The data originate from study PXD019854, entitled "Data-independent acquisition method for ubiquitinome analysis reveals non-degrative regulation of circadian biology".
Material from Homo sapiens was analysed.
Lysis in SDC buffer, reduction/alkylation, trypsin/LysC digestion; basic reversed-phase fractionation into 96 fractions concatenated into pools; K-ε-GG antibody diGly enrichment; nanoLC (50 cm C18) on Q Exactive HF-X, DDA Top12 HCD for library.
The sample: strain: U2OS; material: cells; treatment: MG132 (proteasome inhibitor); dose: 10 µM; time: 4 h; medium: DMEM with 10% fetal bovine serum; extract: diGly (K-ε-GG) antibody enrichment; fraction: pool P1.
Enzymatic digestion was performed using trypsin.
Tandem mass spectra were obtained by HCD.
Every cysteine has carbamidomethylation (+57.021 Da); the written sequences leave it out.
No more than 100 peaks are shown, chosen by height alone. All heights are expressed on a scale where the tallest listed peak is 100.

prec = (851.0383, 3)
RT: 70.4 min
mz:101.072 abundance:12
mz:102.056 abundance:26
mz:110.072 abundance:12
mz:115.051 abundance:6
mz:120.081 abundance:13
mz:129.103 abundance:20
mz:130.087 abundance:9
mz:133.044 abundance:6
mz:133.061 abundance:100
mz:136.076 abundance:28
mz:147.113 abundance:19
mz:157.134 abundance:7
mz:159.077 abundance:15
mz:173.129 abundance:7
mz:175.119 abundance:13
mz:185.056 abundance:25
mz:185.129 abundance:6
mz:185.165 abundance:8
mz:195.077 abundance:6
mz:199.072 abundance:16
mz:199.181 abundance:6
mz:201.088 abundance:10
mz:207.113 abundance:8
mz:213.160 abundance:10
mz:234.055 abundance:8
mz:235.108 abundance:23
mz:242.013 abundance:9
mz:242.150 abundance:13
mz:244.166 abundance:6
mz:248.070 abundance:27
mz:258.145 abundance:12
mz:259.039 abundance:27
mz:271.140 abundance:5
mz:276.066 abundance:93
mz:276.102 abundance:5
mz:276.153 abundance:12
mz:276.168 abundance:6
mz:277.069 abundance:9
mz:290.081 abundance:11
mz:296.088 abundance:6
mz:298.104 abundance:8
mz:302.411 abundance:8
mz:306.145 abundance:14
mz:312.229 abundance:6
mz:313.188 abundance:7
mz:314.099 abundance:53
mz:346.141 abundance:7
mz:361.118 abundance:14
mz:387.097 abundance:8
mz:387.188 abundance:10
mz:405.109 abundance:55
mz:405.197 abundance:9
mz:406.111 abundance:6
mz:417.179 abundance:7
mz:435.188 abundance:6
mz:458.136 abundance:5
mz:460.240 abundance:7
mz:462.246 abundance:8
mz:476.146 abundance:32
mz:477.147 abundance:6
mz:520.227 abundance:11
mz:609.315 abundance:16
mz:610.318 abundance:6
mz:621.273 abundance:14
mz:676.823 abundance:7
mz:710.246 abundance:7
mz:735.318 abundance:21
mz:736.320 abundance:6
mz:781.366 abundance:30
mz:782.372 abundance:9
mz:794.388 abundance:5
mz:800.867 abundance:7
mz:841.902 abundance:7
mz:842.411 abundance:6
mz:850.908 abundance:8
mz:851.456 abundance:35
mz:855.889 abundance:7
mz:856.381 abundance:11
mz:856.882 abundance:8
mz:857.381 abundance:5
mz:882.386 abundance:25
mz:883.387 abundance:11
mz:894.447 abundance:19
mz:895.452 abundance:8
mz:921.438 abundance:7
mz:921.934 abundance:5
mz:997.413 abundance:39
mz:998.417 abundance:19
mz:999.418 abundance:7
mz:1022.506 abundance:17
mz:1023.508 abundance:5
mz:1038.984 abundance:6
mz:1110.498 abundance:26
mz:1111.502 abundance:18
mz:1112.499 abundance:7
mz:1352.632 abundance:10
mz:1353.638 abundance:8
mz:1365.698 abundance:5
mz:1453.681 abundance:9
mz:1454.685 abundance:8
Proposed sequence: DCEAYALQM(ox)TK(gg)LDFNTDEEK - 99%
PTMs: oxidation on M9 and a diglycine remnant of ubiquitin on K11
Elemental formula: C106H163N27O42S2
Precursor error: +1.6 ppm
Protein match: Exosome RNA helicase MTR4 (MTREX, P42285)
Location: 398-417
Taxon: Homo sapiens
Observed mass: 2550.093 Da
Annotated peaks: 147.11 -> y_1, 276.15 -> y_2, 405.20 -> y_3, 520.23 -> y_4, 621.27 -> y_5, 735.32 -> y_6, 882.39 -> y_7, 997.41 -> y_8, 1110.50 -> y_9, 1352.63 -> y_10, 676.82 -> y_10(2+), 1453.68 -> y_11, 800.87 -> y_12(2+), 921.44 -> y_14(2+), 276.07 -> b_2, 405.11 -> b_3, 476.15 -> b_4, 710.25 -> b_6, 129.10 -> y_1-H2O, 130.09 -> y_1-NH3, 258.15 -> y_2-H2O, 387.19 -> y_3-H2O, 855.89 -> y_13-H2O(2+), 856.38 -> y_13-NH3(2+), 387.10 -> b_3-H2O, 458.14 -> b_4-H2O, 248.07 -> a_2, 157.13 -> int(AL-CO), 185.13 -> int(AL), 201.09 -> int(EA), 207.11 -> int(AY-CO), 235.11 -> int(AY), 242.15 -> int(LQ), 276.10 -> int(QM(ox)), 290.08 -> int(CE), 306.15 -> int(AYA), 313.19 -> int(ALQ), 361.12 -> int(CEA), 435.19 -> int(EAYA), 101.07 -> Imm-Q, 102.06 -> Imm-E, 120.08 -> Imm-F, 133.04 -> Imm-C(cam), 136.08 -> Imm-Y, 406.11 -> b_3+i, 477.15 -> b_4+i, 736.32 -> y_6+i, 856.88 -> y_13-NH3(2+)+i, 857.38 -> y_13-NH3(2+)+2i, 883.39 -> y_7+i, 921.93 -> y_14(2+)+i, 998.42 -> y_8+i, 999.42 -> y_8+2i, 1111.50 -> y_9+i, 1112.50 -> y_9+2i, 1353.64 -> y_10+i, 1454.69 -> y_11+i